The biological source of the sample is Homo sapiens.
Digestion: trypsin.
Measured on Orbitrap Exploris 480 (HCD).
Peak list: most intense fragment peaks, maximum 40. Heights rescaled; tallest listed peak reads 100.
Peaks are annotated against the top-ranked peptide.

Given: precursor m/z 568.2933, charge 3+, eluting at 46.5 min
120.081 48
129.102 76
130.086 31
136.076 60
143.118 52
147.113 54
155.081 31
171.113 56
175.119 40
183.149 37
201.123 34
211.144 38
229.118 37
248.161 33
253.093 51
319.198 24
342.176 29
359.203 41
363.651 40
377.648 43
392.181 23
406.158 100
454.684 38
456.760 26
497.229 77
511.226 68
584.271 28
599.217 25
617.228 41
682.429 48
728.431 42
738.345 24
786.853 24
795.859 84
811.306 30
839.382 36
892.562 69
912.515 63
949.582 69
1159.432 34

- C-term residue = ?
  It is arginine (R).

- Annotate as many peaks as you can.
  {"136.08": "imm Y", "155.08": "int GP", "175.12": "y1", "183.15": "int PL-CO", "211.14": "int PL", "253.09": "b2", "342.18": "y3-NH3", "359.20": "y3", "377.65": "b7^2", "406.16": "b8^2", "454.68": "b9^2", "511.23": "b10^2", "599.22": "b6-H2O", "617.23": "b6", "682.43": "y6", "811.31": "b8", "892.56": "y8", "949.58": "y9"}

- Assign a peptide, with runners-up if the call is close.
  HDGYGSHGPLLPLPSR, 99%

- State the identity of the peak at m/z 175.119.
  m/z 175.119 is y1: the last residue (R), charge 1+.

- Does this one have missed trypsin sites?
  None.

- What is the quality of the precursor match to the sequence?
  Error -0.4 ppm vs. calculated m/z 568.2935.

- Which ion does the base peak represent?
  Peak at m/z 406.158, assigned b8^2: the first 8 residues (HDGYGSHG), charge 2+.